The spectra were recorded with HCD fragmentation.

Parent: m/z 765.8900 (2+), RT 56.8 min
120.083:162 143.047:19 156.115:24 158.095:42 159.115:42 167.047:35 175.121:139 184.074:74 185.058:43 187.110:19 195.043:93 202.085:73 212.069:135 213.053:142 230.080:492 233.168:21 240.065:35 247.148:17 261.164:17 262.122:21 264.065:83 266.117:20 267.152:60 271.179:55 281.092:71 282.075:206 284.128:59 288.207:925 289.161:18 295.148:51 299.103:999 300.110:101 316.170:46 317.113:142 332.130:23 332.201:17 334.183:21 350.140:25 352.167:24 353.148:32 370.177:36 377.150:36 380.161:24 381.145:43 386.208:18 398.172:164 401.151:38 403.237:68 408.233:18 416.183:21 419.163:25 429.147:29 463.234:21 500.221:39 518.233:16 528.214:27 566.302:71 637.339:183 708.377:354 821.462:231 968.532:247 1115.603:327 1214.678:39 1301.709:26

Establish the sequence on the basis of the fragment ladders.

The precursor m/z of 765.8900 at charge 2+ translates to a neutral mass of 1529.765 Da.

From a start of water plus a proton (19.018), the y ions read from the C-terminal end:
y1 175.121: +156.103 = R
y2 288.207: +113.086 = L/I
y3 403.237: +115.030 = D
y4 566.302: +163.065 = Y
y5 637.339: +71.037 = A
y6 708.377: +71.038 = A
y7 821.462: +113.085 = L/I
y8 968.532: +147.070 = F
y9 1115.603: +147.071 = F
y10 1214.678: +99.075 = V
y11 1301.709: +87.031 = S
MH+ exceeds the last y ion by 229.06, corresponding to a gap, perhaps D + N

b series, N-terminal end first, starting from the mass of a proton (1.007):
b2 230.080: +229.073 = a gap, perhaps D + N
b3 317.113: +87.033 = S
b4 416.183: +99.070 = V

That gives <229.073>SVFFLAAYDLR; these steps do not settle the rest. Leu and Ile weigh the same, so both are written L.

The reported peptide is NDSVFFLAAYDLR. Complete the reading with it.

Gap 229.073 -> ND (229.070)
The whole peptide comes to 1529.751 Da, against 1529.765 measured.

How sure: 99%
Matched peaks:
b3-H2O 299.103
y2 288.207
b2 230.080
y6 708.377
y9 1115.603
y8 968.532
y7 821.462
y5 637.339
b4-H2O 398.172
imm. F 120.083
b3 317.113
b2-NH3 213.053
y1 175.121
b2-H2O 212.069
a2 202.085
y4 566.302
y3 403.237
int. FF-CO 267.152
y2-NH3 271.179
int. FF 295.148
int. SVF-H2O 316.170
int. SV-CO 159.115
y1-NH3 158.095
y10 1214.678
y11 1301.709
int. AYD 350.140
int. SVF 334.183
b4 416.183
int. FL-CO 233.168
int. SV 187.110
y3-NH3 386.208
int. FFL 408.233
int. FL 261.164
int. FLA 332.201
int. VF 247.148